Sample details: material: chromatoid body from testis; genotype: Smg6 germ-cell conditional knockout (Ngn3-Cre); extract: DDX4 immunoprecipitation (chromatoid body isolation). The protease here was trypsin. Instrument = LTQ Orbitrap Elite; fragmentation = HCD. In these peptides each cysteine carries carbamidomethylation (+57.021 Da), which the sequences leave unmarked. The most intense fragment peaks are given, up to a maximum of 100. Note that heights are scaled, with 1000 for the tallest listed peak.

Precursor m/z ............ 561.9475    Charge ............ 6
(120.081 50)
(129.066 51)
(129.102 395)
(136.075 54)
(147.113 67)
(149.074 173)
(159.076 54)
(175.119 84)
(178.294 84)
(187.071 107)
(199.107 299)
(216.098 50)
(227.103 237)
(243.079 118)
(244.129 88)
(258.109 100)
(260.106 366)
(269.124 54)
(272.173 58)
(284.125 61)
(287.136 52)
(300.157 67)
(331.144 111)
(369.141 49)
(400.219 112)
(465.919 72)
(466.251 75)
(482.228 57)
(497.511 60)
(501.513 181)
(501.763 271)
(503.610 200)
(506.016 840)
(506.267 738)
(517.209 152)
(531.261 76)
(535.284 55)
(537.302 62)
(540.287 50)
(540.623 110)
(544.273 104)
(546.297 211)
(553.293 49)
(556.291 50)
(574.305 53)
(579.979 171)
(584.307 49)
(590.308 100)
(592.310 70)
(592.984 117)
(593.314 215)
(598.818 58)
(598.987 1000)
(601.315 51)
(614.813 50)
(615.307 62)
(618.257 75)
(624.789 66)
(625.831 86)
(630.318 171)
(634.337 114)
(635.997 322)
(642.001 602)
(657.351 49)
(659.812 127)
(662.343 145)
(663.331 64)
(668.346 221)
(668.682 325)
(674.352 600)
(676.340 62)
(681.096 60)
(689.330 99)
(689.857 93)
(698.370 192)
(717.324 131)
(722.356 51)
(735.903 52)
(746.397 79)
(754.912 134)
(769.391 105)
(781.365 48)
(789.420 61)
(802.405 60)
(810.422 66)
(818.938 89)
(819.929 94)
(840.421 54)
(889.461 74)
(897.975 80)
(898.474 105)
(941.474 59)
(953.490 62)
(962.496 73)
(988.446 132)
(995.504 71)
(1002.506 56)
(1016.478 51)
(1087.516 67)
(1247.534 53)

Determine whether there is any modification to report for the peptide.
No reportable modification.

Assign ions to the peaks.
136.08  imm. Y
175.12  y1
243.08  b2-NH3
258.11  internal AGE
260.11  b2
269.12  internal GTQ-H2O
272.17  y2
284.13  internal PEG
287.14  internal GTQ
300.16  internal GEI
331.14  b3
400.22  internal KDGV
465.92  y11+++
466.25  y11+++ isotope
503.61  y12+++
517.21  b5
546.30  y13+++
574.31  y4-NH3
579.98  y14+++
590.31  y9-NH3++
598.82  y9++
598.99  y15+++
625.83  y10-NH3++
634.34  y10++
642.00  y16+++
674.35  y17+++
689.86  y11-NH3++
698.37  y11++
746.40  y12-NH3++
754.91  y12++
810.42  y13-NH3++
818.94  y13++
889.46  y15-NH3++
897.98  y15++
898.47  y15++ isotope
953.49  y16-H2O++
962.50  y16++
1002.51  y17-NH3++
1247.53  b12

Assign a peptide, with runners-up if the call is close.
MQAGEIGEMKDGVPEGTQLQAHRNPTYRPR (99%)